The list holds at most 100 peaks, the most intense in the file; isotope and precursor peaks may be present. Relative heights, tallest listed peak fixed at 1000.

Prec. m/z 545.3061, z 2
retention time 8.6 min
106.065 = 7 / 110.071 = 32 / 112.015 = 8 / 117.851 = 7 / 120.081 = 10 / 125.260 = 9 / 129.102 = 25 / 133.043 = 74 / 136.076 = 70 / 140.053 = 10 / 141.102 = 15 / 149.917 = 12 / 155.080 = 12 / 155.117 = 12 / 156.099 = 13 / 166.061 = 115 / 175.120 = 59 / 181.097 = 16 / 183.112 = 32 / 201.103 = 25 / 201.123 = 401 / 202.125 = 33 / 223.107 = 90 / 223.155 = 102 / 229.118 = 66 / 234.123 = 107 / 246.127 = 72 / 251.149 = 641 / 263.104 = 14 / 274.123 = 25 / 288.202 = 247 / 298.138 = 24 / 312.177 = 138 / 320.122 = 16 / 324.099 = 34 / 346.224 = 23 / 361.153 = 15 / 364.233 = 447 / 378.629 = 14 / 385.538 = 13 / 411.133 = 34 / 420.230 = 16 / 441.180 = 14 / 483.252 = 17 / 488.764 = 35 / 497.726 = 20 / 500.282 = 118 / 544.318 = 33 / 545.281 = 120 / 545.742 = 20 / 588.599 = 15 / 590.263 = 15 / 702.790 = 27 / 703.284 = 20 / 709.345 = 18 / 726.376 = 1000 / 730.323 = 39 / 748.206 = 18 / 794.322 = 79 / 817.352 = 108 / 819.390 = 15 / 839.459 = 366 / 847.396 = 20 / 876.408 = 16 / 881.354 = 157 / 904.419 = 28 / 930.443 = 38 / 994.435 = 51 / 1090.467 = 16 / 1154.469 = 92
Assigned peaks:
m/z 175.120: y1
m/z 288.202: y2
m/z 500.282: y4
m/z 726.376: y6
m/z 839.459: y7
m/z 420.230: y7^2+
m/z 488.764: y8^2+
m/z 251.149: b2
m/z 364.233: b3
m/z 483.252: y4-NH3
m/z 709.345: y6-NH3
m/z 346.224: b3-H2O
m/z 223.155: a2
m/z 201.123: internal DL-CO
m/z 229.118: internal DL
m/z 110.071: imm. H
m/z 202.125: internal DL-CO M+1
Ranked matches:
* IHIPEPDLR | very strong
Calculated mass: 1088.5978 Da
Explained intensity: 64%
Cleavages seen: 6 of 8
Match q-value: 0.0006
Residues the ladder does not order: P4-E5, P6-D7

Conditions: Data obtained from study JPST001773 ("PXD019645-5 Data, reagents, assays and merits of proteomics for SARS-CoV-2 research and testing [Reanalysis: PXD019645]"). Peptides were generated by digestion with trypsin. Measurements were performed with Orbitrap Fusion Lumos as the instrument.